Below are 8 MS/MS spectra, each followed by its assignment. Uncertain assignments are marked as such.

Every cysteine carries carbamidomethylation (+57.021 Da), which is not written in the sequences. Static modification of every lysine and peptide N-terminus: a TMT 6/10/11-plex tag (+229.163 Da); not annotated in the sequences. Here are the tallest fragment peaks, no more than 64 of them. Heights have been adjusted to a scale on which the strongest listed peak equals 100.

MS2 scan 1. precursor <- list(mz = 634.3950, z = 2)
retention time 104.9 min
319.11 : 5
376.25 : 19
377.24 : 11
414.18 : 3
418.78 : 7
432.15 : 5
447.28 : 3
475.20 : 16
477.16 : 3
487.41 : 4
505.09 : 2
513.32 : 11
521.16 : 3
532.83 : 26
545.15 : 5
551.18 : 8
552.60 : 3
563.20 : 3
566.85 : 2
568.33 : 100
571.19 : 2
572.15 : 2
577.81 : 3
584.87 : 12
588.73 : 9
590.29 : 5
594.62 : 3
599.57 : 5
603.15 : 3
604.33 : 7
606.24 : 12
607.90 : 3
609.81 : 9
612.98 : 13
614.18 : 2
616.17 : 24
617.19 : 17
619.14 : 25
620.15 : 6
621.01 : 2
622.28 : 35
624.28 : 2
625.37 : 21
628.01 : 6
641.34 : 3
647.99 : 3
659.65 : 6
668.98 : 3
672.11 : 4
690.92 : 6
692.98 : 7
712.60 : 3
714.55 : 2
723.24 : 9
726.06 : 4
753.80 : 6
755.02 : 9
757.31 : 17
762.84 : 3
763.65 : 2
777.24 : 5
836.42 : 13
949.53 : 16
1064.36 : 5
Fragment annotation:
ion	m/z
y3	319.11
y4	432.15
y5	545.15
b2	414.18
b3	513.32
b5	723.24
b6	836.42
b7	949.53
p-H2O^2+	625.37
Possible sequences: {"AIVPILLDAN": 0.85, "something else": 0.15}

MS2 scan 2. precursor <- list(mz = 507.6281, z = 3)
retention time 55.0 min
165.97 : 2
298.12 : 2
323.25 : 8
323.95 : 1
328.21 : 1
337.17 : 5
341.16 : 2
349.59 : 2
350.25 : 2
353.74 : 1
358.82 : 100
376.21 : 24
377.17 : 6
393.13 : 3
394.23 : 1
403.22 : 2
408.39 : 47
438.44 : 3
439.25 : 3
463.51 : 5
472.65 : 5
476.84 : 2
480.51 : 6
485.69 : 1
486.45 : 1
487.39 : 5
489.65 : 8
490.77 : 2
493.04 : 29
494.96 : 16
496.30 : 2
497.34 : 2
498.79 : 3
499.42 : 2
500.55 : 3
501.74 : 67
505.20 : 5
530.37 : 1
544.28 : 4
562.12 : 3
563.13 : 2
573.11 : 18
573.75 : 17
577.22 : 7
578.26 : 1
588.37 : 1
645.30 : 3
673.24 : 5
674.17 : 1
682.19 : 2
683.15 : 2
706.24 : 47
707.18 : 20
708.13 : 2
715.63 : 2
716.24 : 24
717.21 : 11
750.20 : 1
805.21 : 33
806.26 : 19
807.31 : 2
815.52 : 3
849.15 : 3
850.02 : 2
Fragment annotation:
ion	m/z
y1	376.21
y2	505.20
y3	562.12
y4	645.30
y4^2+	323.25
y5	716.24
y5^2+	358.82
y6^2+	408.39
y7^2+	472.65
b1	393.13
b3	577.22
b4	706.24
b5	805.21
b5^2+	403.22
b9^2+	573.11
y3-H2O	544.28
p-H2O^3+	501.74
y1 isotope	377.17
b3 isotope	578.26
b4 isotope	707.18
y5 isotope	717.21
b5 isotope	806.26
Possible sequences: {"YLAEVAT(-18.01)GEK": 0.80, "YLAEVATGE(-18.01)K": 0.05}

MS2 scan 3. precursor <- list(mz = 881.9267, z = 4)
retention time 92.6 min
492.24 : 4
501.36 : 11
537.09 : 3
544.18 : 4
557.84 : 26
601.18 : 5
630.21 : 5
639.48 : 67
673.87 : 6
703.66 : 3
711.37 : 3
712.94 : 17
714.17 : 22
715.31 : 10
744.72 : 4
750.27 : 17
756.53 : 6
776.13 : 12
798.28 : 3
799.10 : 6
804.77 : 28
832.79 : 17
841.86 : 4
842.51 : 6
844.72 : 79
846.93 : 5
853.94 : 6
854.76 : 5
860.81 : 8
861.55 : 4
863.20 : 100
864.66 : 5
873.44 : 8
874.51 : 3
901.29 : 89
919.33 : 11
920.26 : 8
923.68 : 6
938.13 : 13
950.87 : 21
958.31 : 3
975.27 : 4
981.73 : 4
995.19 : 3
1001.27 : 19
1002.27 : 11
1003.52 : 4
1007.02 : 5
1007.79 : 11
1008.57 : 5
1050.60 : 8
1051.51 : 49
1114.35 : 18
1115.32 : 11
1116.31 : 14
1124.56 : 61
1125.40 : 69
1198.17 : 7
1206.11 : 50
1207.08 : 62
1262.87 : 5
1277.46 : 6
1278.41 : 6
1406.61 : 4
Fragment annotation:
ion	m/z
y10^2+	673.87
y14^2+	901.29
y15^2+	950.87
y16^2+	1007.79
y17^2+	1050.60
y18^2+	1124.56
y18^3+	750.27
y19^2+	1206.11
b3	544.18
b4	601.18
b5	714.17
b8	1001.27
b8^2+	501.36
b9	1114.35
b9^2+	557.84
b10	1277.46
b11^2+	712.94
b14^2+	863.20
b15^2+	919.33
b5 isotope	715.31
b8 isotope	1002.27
b9 isotope	1115.32
Possible sequences: {"VSQGLN(+0.98)GDLYFSNVLPEDTREDYICYAR": 0.80, "something else": 0.20}

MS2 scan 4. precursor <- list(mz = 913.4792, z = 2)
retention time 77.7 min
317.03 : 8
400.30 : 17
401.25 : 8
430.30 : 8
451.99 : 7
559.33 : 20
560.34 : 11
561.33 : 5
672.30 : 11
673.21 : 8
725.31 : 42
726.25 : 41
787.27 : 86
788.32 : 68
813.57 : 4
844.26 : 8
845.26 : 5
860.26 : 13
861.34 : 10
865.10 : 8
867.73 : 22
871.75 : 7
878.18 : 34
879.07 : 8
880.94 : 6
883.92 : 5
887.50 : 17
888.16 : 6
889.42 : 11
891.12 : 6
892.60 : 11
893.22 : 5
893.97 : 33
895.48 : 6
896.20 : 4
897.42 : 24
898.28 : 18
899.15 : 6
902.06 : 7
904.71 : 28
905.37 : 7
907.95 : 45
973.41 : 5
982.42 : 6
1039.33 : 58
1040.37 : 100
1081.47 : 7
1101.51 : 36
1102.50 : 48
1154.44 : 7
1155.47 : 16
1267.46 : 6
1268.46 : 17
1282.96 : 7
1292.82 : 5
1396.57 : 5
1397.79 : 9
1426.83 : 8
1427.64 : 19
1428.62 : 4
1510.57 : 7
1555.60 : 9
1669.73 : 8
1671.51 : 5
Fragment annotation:
ion	m/z
y4	400.30
y7	725.31
y10	982.42
y11	1039.33
y12	1154.44
y13	1267.46
y14	1396.57
b1	317.03
b2	430.30
b3	559.33
b4	672.30
b5	787.27
b6	844.26
b9	1101.51
b12	1426.83
b7-H2O	897.42
a7	887.50
p-H2O^2+	904.71
b6 isotope	845.26
Possible sequences: {"SLELN(+0.98)GAGEPVEGAPR": 0.99}

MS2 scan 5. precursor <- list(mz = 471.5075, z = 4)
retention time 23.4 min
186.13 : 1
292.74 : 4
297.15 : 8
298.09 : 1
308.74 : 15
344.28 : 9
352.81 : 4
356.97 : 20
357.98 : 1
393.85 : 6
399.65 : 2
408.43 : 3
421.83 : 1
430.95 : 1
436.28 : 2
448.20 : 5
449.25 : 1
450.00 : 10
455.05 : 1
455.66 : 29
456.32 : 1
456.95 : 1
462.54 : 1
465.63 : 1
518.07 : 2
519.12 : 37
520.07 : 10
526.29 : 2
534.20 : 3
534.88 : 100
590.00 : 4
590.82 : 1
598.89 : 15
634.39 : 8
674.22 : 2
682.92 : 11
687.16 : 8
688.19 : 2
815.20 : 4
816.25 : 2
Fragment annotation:
ion	m/z
y4^2+	292.74
y8^2+	534.88
y9^2+	598.89
y9^3+	399.65
y10^2+	634.39
y11^2+	682.92
y11^3+	455.66
b2	448.20
b3	519.12
b4^2+	308.74
b5	687.16
b5^2+	344.28
b6	815.20
y8^3+ or y5^2+	356.97
b2 isotope	449.25
b3 isotope	520.07
b5 isotope	688.19
b6 isotope	816.25
Possible sequences: {"FAAPAQPEEERRPR": 0.99}

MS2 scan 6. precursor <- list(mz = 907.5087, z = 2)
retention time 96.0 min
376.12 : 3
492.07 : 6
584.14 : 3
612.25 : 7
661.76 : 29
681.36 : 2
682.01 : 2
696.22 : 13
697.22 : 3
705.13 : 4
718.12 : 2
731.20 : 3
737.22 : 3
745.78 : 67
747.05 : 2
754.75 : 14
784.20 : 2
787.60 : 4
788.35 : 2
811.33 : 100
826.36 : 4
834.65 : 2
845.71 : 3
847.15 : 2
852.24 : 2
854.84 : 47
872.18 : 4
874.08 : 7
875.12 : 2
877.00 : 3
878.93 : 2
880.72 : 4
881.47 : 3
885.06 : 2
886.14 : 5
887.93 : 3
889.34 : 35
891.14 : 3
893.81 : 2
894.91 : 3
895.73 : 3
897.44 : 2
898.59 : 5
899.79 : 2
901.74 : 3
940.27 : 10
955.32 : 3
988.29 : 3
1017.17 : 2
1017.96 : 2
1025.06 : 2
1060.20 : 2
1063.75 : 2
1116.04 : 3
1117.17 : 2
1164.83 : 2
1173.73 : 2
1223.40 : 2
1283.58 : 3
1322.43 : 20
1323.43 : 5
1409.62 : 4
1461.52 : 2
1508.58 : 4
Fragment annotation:
ion	m/z
y5	492.07
y9	874.08
y10	988.29
b4	584.14
b6	826.36
b7	940.27
b10	1223.40
b11	1322.43
b12	1409.62
b13	1508.58
y9 isotope	875.12
b11 isotope	1323.43
Possible sequences: {"AIVAIENPADVSVISS": 0.90}

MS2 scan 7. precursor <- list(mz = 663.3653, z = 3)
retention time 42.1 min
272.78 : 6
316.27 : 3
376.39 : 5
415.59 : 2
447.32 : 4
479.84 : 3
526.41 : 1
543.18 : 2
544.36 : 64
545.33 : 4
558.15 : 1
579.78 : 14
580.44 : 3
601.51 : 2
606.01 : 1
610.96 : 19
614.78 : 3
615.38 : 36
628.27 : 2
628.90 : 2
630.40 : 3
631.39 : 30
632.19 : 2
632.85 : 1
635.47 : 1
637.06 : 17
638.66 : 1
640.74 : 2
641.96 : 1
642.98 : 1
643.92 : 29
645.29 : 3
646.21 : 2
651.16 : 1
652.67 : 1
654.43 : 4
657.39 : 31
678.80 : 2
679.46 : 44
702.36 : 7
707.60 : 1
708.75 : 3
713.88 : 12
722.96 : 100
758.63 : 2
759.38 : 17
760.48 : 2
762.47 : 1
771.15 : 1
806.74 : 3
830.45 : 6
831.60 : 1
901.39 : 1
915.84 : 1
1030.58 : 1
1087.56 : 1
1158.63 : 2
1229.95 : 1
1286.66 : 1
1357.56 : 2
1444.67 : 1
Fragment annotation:
ion	m/z
y1	376.39
y2	447.32
y3	544.36
y3^2+	272.78
y4	631.39
y4^2+	316.27
y5	702.36
y6	759.38
y7	830.45
y9	1030.58
y10^2+	580.44
b4	657.39
b7^2+	479.84
b8	1087.56
b9	1158.63
b9^2+	579.78
b10^2+	615.38
b11	1286.66
b11^2+	643.92
b12^2+	679.46
b13	1444.67
b13^2+	722.96
b13-H2O^2+	713.88
y3 isotope	545.33
y6 isotope	760.48
y7 isotope	831.60
Possible sequences: {"RGDVTAEEAAGASPAK": 0.99}

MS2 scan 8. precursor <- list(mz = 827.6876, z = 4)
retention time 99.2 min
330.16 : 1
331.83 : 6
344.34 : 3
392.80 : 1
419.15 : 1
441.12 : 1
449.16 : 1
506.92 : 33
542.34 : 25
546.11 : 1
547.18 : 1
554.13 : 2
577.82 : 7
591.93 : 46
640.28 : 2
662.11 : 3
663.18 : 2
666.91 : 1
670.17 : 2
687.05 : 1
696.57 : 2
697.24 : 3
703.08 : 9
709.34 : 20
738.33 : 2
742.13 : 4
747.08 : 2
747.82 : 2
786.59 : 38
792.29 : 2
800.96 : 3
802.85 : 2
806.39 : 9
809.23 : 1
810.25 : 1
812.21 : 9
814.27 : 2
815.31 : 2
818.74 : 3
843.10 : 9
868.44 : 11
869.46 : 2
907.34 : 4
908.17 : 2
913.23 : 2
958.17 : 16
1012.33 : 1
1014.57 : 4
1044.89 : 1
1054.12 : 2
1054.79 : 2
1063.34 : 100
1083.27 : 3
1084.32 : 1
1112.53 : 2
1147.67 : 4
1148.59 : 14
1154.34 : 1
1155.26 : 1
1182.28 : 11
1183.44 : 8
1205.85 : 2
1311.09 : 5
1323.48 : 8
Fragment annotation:
ion	m/z
y5^2+	331.83
y15^2+	786.59
y16^2+	843.10
y17^2+	907.34
y18^2+	958.17
y19^2+	1014.57
y20^2+	1063.34
y20^3+	709.34
y21^3+	742.13
y22^2+	1148.59
y25^2+	1311.09
b4^2+	344.34
b7^2+	506.92
b8^2+	542.34
b9^2+	591.93
b10^2+	640.28
b11^2+	697.24
b13^2+	812.21
b14^2+	868.44
b24^2+	1323.48
Possible sequences: {"RDGEPIDAVPLTELPAASSGPVQDSRPFR picked at isotope +1": 0.99}

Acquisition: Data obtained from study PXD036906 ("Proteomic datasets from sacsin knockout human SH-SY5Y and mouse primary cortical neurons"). Sample from Mus musculus. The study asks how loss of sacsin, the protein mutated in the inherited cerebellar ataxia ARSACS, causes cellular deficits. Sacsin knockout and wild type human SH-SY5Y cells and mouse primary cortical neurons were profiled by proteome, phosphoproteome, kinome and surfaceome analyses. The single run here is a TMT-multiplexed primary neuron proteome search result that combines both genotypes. Proteins were subjected to digestion with trypsin. Fragmentation type: CID. Fragments were measured at unit resolution, so match them within 0.5 m/z.